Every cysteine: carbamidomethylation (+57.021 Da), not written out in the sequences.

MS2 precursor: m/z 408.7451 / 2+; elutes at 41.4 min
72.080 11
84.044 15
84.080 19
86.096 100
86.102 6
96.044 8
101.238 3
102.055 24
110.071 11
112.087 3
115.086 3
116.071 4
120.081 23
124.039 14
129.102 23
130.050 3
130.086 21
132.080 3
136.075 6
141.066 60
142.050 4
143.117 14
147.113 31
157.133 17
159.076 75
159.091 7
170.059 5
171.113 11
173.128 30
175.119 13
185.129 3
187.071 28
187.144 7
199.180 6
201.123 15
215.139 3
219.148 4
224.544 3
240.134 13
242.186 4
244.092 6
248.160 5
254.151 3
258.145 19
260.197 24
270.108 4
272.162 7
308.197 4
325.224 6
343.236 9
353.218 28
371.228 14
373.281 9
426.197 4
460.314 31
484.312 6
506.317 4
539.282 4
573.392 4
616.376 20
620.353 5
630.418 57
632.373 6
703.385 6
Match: GEGISLIK
Reliability: 99%
Also possible: none
Chemical formula: C36H65N9O12
Monoisotopic mass: 815.4753 Da
Backbone bonds with an ion: 6 of 7
Source protein: Histone acetyltransferase TAF1/250 (TGME49_276180, S8FAV8)
Taxon: Toxoplasma gondii
Peak labels:
m/z 84.044: imm(E-18)
m/z 84.080: imm(K-17)
m/z 86.096: imm(L/I)
m/z 102.055: imm(E)
m/z 129.102: y1-18
m/z 130.086: y1-17
m/z 143.117: internal GI-28
m/z 147.113: y1
m/z 159.076: a2
m/z 171.113: internal GI
m/z 173.128: internal IS-28
m/z 187.071: b2
m/z 201.123: internal IS
m/z 240.134: internal GIS-18
m/z 242.186: y2-18
m/z 244.092: b3
m/z 258.145: internal GIS
m/z 260.197: y2
m/z 371.228: y7-18^2+
m/z 373.281: y3
m/z 426.197: b5-18
m/z 460.314: y4
m/z 539.282: b6-18
m/z 573.392: y5
m/z 630.418: y6

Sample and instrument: Organism: Toxoplasma gondii ME49. Conditions of this sample: strain: ME49; extract: in-gel tryptic digest. The sample was digested using trypsin. The instrument was Orbitrap Eclipse.